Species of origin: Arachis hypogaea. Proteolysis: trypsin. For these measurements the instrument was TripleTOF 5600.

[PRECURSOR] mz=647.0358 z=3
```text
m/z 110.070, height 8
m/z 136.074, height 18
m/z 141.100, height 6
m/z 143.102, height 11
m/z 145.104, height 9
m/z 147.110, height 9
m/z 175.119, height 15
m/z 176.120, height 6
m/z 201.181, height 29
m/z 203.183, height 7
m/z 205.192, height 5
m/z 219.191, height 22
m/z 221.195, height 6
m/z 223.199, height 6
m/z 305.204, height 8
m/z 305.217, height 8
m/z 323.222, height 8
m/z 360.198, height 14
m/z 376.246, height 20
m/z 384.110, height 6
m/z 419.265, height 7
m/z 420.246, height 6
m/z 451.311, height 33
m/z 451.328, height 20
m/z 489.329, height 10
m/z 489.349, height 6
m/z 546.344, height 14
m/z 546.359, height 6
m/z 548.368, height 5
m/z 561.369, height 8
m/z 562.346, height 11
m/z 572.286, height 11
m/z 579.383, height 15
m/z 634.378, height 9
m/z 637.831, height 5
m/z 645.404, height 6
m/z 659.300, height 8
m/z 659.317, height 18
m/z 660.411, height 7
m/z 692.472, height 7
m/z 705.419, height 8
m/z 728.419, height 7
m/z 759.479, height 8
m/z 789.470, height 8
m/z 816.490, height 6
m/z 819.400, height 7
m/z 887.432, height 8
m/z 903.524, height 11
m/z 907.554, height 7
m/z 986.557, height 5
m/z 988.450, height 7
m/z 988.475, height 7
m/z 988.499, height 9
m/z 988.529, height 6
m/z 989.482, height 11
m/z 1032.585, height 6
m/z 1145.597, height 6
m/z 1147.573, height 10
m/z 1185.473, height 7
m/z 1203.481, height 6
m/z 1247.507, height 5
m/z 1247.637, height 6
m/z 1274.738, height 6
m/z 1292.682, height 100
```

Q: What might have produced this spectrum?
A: (+304.21)-AIGVGGGSETNLQK(+304.21)
ID confidence: 99%

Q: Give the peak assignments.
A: b1 (376.246), y1 (451.311), b2 (489.329), b3 (546.359), y2-H2O (561.369), y2-NH3 (562.346), y2 (579.383), y3 (692.472), b6 (759.479), y4-NH3 (789.470), b7 (816.490), b8 (903.524), y5 (907.554), b11 (1247.637)

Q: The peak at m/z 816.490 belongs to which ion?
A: At m/z 816.490 the ion is b7, which denotes the first 7 residues (AIGVGGG), charge 1+.

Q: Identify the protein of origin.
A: Glycosyltransferase (Ahy_B05g077196, A0A444Z4G9), residues 441 to 454.

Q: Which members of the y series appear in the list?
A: y1, y2, y3 and y5.

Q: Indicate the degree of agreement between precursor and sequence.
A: The error is -7.2 ppm, given a calculated m/z of 647.0405.